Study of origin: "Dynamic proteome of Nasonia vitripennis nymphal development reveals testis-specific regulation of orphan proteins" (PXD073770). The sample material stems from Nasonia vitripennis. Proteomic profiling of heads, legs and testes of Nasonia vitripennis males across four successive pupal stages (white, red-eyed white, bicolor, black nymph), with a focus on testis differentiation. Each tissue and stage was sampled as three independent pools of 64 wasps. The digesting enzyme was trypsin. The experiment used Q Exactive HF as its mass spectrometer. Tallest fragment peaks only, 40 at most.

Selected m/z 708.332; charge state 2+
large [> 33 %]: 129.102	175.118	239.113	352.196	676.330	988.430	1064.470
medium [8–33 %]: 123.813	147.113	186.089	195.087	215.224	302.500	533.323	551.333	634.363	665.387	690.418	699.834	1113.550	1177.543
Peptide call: THLGHEM(ox)MGMKK
ID confidence: speculative
Not ruled out: THLGHEMM(ox)GMKK (speculative); THLGHEMMGM(ox)KK (speculative)
These differ only in where the modification sits.
From protein: Uncharacterized protein (A0A7M7TCF4) | Location: 197-208 | Taxon: Nasonia vitripennis
Peak labels (top candidate):
y1 +K 147.11
y9 1064.47
y10 +L 1177.54
b2 +TH 239.11
b3 +L 352.20
y1-H2O 129.10
y10-CH4SO 1113.55
precursor-CH4SO²⁺ 676.33